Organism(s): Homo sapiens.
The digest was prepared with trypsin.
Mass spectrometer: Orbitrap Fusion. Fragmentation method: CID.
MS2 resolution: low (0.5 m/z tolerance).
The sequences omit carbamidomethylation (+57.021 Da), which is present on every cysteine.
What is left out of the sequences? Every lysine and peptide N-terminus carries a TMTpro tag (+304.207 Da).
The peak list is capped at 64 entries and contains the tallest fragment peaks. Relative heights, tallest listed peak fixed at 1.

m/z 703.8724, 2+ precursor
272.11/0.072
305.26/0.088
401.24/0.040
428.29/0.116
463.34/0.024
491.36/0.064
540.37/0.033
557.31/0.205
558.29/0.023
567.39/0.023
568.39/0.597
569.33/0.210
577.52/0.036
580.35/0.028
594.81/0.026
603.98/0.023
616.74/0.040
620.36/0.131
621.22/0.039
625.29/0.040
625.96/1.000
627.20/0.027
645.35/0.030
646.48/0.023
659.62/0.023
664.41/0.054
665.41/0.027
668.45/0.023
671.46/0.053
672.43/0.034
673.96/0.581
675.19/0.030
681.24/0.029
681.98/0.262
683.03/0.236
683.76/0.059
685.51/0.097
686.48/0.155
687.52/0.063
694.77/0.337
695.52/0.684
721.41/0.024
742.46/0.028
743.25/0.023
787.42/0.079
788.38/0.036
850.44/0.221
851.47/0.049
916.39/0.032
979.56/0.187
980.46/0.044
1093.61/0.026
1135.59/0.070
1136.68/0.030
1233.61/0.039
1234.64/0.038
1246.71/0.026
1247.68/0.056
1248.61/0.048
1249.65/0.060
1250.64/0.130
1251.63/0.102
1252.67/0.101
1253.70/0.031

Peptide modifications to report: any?
No, there is none to report.

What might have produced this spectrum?
WETEERPR
Match confidence: confident

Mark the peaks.
272.11 → y2
428.29 → y3
557.31 → y4
686.48 → y5
787.42 → y6
916.39 → y7
491.36 → b1
620.36 → b2
721.41 → b3
850.44 → b4
979.56 → b5
1135.59 → b6
568.39 → b6^2
540.37 → y4-17
668.45 → y5-18
463.34 → a1
694.77 → precursor-18^2
558.29 → y4 13C
621.22 → b2 13C
687.52 → y5 13C
788.38 → y6 13C
851.47 → b4 13C
980.46 → b5 13C
1136.68 → b6 13C

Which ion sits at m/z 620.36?
m/z 620.36 = b2; the first 2 residues (WE), charge 1+.

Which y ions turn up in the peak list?
y2, y3, y4, y5, y6 and y7.

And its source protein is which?
Peroxiredoxin-4 (PRDX4, Q13162), residues 38 to 45.